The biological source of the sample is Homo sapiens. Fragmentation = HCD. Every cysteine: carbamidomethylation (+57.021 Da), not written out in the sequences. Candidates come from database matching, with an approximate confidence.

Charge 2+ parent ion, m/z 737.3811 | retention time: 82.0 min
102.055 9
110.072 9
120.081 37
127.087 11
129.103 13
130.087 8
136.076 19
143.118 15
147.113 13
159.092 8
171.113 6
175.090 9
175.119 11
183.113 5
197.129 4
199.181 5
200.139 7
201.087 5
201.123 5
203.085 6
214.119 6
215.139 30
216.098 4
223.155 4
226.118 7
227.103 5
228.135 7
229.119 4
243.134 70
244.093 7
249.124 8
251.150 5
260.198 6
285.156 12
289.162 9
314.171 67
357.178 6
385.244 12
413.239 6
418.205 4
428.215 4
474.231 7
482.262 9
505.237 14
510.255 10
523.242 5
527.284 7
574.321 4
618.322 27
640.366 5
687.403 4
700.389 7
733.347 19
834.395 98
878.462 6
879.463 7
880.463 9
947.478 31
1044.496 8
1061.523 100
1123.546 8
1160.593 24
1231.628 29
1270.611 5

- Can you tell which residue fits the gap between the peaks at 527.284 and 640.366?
  gap=113.082; residue=leucine or isoleucine (L/I); residue mass=113.084

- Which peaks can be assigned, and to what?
  102.055 -> immonium E | 143.118 -> int. AV-CO | 171.113 -> int. AV | 175.119 -> y_1 | 183.113 -> int. LS-H2O | 200.139 -> int. NI-CO | 201.087 -> int. EA | 201.123 -> int. LS | 214.119 -> int. VN | 215.139 -> a_2 | 216.098 -> int. EN-CO | 228.135 -> int. NI | 229.119 -> int. DL | 243.134 -> b_2 | 244.093 -> int. EN | 285.156 -> int. AVN | 289.162 -> y_2 | 314.171 -> b_3 | 385.244 -> a_4 | 413.239 -> b_4 | 418.205 -> y_3 | 505.237 -> y_4 | 510.255 -> b_5-NH3 | 527.284 -> b_5 | 618.322 -> y_5 | 640.366 -> b_6 | 733.347 -> y_6 | 834.395 -> y_7 | 947.478 -> y_8 | 1044.496 -> y_9-NH3 | 1061.523 -> y_9 | 1160.593 -> y_10 | 1231.628 -> y_11

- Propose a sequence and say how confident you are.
  LEAVNITDLSENR (very strong)

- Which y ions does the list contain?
  y1, y2, y3, y4, y5, y6, y7, y8, y9, y10 and y11.

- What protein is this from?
  Interleukin-1 receptor antagonist protein (IL1RN, P18510), residues 105 to 117.

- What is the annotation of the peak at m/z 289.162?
  The peak at m/z 289.162 is y_2: the last 2 residues (NR), charge 1+.

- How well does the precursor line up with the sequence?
  Against the calculated m/z of 737.3808, the error is +0.4 ppm.